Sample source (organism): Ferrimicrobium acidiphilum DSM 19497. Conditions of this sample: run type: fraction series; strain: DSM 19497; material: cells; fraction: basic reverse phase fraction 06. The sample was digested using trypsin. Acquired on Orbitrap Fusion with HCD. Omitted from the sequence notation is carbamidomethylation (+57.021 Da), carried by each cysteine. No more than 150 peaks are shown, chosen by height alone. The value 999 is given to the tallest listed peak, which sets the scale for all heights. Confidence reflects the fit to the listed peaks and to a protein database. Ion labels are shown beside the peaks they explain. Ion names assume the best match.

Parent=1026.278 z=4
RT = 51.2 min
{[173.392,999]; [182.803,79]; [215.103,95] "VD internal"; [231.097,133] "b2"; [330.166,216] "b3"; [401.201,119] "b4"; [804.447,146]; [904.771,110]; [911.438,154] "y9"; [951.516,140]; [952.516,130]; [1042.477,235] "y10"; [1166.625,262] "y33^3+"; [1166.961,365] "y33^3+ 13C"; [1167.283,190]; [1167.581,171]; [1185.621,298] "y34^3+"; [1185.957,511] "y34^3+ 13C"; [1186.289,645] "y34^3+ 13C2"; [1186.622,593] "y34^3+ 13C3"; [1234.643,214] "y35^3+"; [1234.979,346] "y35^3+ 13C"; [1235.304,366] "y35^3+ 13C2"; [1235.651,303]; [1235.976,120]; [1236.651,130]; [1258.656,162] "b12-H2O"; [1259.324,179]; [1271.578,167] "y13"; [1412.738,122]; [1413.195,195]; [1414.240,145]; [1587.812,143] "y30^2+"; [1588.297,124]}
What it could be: {"TEVAFGPLLNYALELSGVDKPQLLYVGTAMGDEAGHGLR": "60%", "something else": "40%"}